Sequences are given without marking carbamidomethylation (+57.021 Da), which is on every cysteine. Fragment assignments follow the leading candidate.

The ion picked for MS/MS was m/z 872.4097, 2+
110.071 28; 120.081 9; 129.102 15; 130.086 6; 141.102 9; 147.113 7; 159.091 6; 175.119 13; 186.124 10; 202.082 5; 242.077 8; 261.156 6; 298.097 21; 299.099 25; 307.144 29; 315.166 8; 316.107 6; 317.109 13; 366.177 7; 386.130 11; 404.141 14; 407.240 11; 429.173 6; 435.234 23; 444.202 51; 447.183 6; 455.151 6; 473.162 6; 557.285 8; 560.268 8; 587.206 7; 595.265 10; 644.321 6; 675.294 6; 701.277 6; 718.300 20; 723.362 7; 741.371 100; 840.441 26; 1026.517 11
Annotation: 147.113 = y1 +K | 307.144 = y2 +C | 444.202 = y3 +H | 557.285 = y4 +I | 644.321 = y5 +S | 741.371 = y6 +P | 840.441 = y7 +V | 1026.517 = y8 +W | 317.109 = b3 +(carb)-DTG | 404.141 = b4 +S | 718.300 = b7 +SNL | 129.102 = y1-H2O | 130.086 = y1-NH3 | 723.362 = y6-H2O | 242.077 = b2-H2O | 299.099 = b3-H2O | 386.130 = b4-H2O | 473.162 = b5-H2O | 587.206 = b6-H2O | 701.277 = b7-NH3 | 202.082 = internal SN | 298.097 = internal HC | 315.166 = internal SNL | 435.234 = internal PSIH | 595.265 = internal PSIHC | 110.071 = imm. H | 159.091 = imm. W
ID: (carb)-DTGSSNLWVPSIHCK, probability 0.99
Modifications: carbamylation on the N-terminus
Molecular formula: C74H114N22O25S
Cleavages seen: 10 of 14
From protein: Cathepsin D (CTSD, P07339)
Protein's organism: Homo sapiens
Measured neutral mass: 1742.805 Da
Residues whose order the peaks leave open: D1-G3, S5-L7

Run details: Sampled organism(s): Homo sapiens. Which fragmentation method? HCD.